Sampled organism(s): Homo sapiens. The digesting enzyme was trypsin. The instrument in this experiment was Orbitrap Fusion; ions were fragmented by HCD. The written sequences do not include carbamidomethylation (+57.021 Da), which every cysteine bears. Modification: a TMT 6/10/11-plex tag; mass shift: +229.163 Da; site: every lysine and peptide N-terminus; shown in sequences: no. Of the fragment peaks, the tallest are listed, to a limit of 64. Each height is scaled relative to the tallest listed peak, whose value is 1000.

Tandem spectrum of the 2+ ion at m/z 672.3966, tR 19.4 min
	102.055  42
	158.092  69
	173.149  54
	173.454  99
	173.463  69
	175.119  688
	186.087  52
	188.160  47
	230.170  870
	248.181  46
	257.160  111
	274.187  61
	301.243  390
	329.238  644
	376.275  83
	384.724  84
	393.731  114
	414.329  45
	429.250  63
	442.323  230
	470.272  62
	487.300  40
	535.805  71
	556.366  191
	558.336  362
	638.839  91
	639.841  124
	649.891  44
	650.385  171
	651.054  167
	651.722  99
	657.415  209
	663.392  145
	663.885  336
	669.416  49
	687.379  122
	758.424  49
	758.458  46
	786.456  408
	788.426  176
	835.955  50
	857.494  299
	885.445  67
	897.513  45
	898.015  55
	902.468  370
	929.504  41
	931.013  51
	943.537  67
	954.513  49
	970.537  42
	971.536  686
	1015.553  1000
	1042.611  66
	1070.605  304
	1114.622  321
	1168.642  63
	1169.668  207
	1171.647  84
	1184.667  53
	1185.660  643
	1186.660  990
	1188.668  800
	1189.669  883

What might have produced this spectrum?
VLNTEANVVR [near certain, 99%]

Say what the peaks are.
175.12 y1 | 274.19 y2 | 487.30 y4 | 558.34 y5 | 687.38 y6 | 788.43 y7 | 902.47 y8 | 1015.55 y9 | 329.24 b1 | 442.32 b2 | 556.37 b3 | 657.42 b4 | 786.46 b5 | 857.49 b6 | 971.54 b7 | 1070.61 b8 | 1169.67 b9 | 158.09 y1-NH3 | 257.16 y2-NH3 | 470.27 y4-NH3 | 885.45 y8-NH3 | 954.51 b7-NH3 | 301.24 a1 | 414.33 a2 | 758.46 a5 | 943.54 a7 | 1042.61 a8 | 663.39 prec-H2O++ | 663.89 prec-NH3++ | 186.09 int(AN) | 102.06 immonium E | 230.17 whole tag

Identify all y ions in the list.
y1, y2, y4, y5, y6, y7, y8 and y9.

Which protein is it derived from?
Sulfhydryl oxidase 1 (QSOX1, O00391), residues 218 to 227.

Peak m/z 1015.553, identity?
The signal at m/z 1015.553 is annotated y9: the last 9 residues (LNTEANVVR), charge 1+.

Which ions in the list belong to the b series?
b1, b2, b3, b4, b5, b6, b7, b8 and b9.